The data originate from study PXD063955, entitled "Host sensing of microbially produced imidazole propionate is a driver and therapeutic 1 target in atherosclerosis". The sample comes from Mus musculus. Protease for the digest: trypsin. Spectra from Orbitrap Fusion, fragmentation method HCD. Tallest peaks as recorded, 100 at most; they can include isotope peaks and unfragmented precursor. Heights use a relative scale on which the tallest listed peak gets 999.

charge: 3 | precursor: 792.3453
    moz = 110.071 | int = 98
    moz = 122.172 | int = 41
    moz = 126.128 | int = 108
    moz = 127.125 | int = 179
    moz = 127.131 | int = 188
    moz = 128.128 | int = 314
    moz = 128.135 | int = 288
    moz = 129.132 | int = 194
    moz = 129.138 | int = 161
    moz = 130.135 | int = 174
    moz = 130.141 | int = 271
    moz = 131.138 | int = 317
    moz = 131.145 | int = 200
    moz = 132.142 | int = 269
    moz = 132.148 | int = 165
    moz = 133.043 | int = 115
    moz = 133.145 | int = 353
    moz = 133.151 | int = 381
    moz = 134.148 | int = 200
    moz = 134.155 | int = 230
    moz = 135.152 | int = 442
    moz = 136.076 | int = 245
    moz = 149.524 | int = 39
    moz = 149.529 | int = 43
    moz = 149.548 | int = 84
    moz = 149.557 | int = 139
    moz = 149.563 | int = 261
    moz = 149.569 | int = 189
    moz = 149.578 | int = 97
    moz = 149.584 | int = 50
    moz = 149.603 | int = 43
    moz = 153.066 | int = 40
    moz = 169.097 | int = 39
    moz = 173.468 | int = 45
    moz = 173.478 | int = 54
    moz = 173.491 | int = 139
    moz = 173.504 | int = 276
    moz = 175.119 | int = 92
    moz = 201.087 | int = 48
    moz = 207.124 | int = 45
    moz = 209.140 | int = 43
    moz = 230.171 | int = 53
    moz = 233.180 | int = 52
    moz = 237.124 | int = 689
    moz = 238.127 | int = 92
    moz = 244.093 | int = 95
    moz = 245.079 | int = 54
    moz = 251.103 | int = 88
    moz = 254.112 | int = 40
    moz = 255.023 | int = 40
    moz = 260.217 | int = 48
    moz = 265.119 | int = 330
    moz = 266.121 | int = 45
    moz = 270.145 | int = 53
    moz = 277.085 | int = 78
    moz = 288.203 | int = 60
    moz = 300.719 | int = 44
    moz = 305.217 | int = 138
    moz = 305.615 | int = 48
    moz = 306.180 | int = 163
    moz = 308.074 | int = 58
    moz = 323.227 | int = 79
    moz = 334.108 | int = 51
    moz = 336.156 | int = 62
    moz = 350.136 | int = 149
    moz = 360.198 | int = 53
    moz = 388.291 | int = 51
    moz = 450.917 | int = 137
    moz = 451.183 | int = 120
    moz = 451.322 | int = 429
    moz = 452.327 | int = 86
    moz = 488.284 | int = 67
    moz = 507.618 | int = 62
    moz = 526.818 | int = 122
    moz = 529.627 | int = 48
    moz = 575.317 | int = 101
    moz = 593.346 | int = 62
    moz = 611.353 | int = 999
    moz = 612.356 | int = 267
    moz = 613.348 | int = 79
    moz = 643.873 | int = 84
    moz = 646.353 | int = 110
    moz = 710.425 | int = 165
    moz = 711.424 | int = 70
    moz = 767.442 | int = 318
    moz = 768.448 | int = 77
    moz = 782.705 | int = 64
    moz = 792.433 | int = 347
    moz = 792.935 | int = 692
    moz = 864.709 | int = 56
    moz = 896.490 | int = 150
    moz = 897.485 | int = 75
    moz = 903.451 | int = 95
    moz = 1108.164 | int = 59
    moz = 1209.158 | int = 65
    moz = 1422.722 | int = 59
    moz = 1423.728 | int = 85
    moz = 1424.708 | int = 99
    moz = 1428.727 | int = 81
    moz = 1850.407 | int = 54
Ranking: {"TYADYESVNEC(+57.02)M(+15.99)EGVC(+57.02)K(+304.21)": 0.99}
Modifications: carbamidomethylation on C11, oxidation on M12, carbamidomethylation on C16 and a TMTpro tag on K17; Molecular formula: C92[13C]7H152N22[15N]2O37S3; Monoisotopic mass: 2374.0088 Da; Precursor mass error: +2.2 ppm; Matched intensity: 64%; Species: Mus musculus
Ion assignments: y1 (451.322) | y2 (611.353) | y2 2+ (306.180) | y3 (710.425) | y4 (767.442) | y5 (896.490) | b2 (265.119) | b3 (336.156) | b4 (451.183) | a2 (237.124) | internal NE (244.093) | internal M(+15.99)E (277.085) | internal C(+57.02)M(+15.99) (308.074) | internal M(+15.99)EG (334.108) | internal YAD (350.136) | imm. C(cam) (133.043) | imm. Y (136.076) | cleaved tag (305.217) | reporter ion (126.128) | reporter ion (127.125) | reporter ion (127.131) | reporter ion (128.128) | reporter ion (128.135) | reporter ion (129.132) | reporter ion (129.138) | reporter ion (130.135) | reporter ion (130.141) | reporter ion (131.138) | reporter ion (131.145) | reporter ion (132.142) | reporter ion (132.148) | reporter ion (133.145) | reporter ion (133.151) | reporter ion (134.148) | reporter ion (134.155) | reporter ion (135.152) | a2 13C (238.127) | b2 13C (266.121) | y1 13C (452.327) | y2 13C (612.356) | y3 13C (711.424) | y4 13C (768.448)